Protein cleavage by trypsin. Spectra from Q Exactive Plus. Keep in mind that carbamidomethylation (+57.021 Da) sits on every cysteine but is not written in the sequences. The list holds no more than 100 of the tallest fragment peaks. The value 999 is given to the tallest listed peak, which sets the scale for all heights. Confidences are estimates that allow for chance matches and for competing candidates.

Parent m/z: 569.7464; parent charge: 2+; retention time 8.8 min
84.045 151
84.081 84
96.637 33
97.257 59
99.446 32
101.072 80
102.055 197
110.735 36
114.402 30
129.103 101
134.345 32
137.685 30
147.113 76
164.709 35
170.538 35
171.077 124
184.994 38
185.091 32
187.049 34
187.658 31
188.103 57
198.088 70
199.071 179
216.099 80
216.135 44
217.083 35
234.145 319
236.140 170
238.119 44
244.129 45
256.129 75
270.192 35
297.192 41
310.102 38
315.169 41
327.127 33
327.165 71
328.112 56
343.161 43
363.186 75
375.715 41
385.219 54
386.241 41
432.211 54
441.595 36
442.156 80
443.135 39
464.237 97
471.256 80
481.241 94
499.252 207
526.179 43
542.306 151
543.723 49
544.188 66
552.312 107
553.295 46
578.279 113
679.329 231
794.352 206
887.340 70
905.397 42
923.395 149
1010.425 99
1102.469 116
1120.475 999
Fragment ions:
147.113: y1
234.145: y2
363.186: y3
464.237: y4
578.279: y5
679.329: y6
794.352: y7
923.395: y8
1010.425: y9
216.099: b2
129.103: y1-H2O
216.135: y2-H2O
905.397: y8-H2O
198.088: b2-H2O
199.071: b2-NH3
327.127: b3-H2O
328.112: b3-NH3
442.156: b4-H2O
443.135: b4-NH3
544.188: b5-NH3
887.340: b8-H2O
101.072: a1
188.103: a2
84.045: E-H2O immonium
84.081: K-NH3 immonium
102.055: E immonium
Candidates: {"QSEDTNTESK": "secure"}
PTMs: none; Calculated monoisotopic mass: 1137.4786 Da; Explained intensity: 46%; Measured neutral mass: 1137.478 Da; Order taken from the database: none